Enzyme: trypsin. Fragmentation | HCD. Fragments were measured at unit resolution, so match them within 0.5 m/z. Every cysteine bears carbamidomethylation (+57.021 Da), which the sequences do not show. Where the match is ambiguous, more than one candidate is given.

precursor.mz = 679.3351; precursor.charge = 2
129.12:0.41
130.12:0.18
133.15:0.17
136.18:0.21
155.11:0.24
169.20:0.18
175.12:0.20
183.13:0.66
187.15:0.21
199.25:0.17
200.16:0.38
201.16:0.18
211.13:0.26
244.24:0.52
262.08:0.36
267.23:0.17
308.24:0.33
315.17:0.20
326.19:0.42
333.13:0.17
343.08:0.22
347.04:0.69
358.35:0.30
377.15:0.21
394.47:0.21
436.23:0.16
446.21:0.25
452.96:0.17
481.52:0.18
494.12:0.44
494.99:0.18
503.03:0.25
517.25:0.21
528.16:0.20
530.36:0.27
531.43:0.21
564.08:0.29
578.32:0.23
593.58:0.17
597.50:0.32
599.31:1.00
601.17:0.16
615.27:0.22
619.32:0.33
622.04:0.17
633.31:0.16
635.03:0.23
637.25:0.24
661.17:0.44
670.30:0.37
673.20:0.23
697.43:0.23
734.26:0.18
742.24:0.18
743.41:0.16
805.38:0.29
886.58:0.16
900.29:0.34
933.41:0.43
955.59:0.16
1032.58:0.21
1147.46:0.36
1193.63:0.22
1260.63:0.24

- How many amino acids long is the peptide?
  A total of 12 residues.

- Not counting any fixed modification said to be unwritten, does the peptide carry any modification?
  No reportable modification.

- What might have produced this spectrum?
  PLDVQADIEDSR 0.99

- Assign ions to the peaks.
  175.12: y1; 262.08: y2; 377.15: y3; 619.32: y5; 734.26: y6; 805.38: y7; 933.41: y8; 1032.58: y9; 1147.46: y10; 1260.63: y11; 211.13: b2; 326.19: b3; 308.24: b3-H2O; 183.13: a2; 670.30: p-H2O++

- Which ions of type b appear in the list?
  b2 and b3.